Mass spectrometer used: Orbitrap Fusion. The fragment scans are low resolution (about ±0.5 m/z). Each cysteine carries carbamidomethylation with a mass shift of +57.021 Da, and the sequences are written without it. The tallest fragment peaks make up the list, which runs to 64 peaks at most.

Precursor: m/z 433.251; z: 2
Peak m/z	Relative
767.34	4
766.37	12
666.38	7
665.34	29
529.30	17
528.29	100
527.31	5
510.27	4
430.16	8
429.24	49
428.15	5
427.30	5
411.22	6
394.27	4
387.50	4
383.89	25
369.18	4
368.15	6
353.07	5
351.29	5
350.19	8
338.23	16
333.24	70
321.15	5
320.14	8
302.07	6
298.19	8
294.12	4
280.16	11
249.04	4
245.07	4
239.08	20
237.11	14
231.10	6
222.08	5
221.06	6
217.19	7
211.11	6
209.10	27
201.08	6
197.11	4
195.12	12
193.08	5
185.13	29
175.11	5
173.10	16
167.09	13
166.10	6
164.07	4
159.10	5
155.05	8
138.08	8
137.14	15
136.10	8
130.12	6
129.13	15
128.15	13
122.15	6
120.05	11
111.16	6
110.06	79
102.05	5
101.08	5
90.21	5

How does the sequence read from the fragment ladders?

Precursor m/z = 433.251, charge = 2+, neutral mass = 864.487 Da.

The y ladder begins at 19.018 (water plus a proton) and is read from the C-terminus:
y ion 185.13: +166.11 = a gap, left open
y ion 298.19: +113.06 = L/I
y ion 429.24: +131.05 = M
y ion 528.29: +99.05 = V
y ion 665.34: +137.05 = H
y ion 766.37: +101.03 = T
Mass difference, last y ion to MH+: 99.12 = V

In the b series, reading runs from the N-terminus and begins at a proton (1.007):
b2 201.08: +200.07 = a mass that would fit A + E, or L/I + S, or T + V
b3 338.23: +137.15 = H

These singly charged ions give only part of the sequence: VTHVML[166.11]. I and L are not distinguished.

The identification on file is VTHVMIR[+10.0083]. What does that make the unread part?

The gap of 166.11 is R[+10.0083], calculated 166.109.
Total: 864.488 Da calculated, 864.487 Da from the precursor.

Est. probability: 99%
Fragment ions: y4 at 528.29; Imm-H at 110.06; y5++ at 333.24; y3 at 429.24; y1 at 185.13; y5 at 665.34; y6++ at 383.89; y4 13C at 529.30; a2 at 173.10; b3 at 338.23; y1-H2O at 167.09; y6 at 766.37; y2-H2O at 280.16; b3-H2O at 320.14; y3 13C at 430.16; y2 at 298.19; y5 13C at 666.38; y3-H2O at 411.22; b2 at 201.08; y6 13C at 767.34; y4-H2O at 510.27